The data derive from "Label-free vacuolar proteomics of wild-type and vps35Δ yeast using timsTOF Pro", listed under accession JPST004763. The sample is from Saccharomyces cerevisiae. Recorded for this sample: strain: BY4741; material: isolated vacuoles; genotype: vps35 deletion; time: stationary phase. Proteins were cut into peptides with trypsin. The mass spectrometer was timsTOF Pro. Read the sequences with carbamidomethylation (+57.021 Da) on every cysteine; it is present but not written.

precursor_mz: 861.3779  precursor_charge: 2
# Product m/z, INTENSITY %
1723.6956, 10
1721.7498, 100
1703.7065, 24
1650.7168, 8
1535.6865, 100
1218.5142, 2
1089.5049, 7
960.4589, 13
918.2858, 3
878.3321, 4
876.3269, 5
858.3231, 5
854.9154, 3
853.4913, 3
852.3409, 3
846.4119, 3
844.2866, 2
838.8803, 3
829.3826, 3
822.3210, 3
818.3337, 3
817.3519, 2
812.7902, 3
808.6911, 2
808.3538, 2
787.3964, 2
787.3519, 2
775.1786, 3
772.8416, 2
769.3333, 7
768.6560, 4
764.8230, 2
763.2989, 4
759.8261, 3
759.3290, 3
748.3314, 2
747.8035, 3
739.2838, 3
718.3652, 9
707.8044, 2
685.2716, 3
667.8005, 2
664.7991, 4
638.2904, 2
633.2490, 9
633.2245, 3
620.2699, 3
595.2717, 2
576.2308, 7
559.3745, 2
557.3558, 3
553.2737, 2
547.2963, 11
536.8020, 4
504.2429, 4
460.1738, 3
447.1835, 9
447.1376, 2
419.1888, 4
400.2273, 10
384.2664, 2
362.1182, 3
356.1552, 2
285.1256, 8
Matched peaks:
400.2273  y3 +PQR
547.2963  y4 +F
718.3652  y6 +GN
846.4119  y7 +Q
960.4589  y8 +N
1089.5049  y9 +E
638.2904  y11^2+ +GE
1535.6865  y13 +PY
1650.7168  y14 +D
447.1835  b4
633.2490  b6 +GE
876.3269  b8 +EN
829.3826  y7-NH3
759.3290  y13-H2O^2+
759.8261  y13-NH3^2+
817.3519  y14-NH3^2+
858.3231  b8-H2O
419.1888  a4
1721.7498  precursor
576.2308  int PYGEE
Candidate: ADPYGEENQGNFPQR
Estimated probability: 0.99
Monoisotopic mass: 1720.7441 Da
Bonds covered: 9 of 14
From protein: Protein GRE1 (GRE1, Q08969)
Residues: 49-63
Taxon: Saccharomyces cerevisiae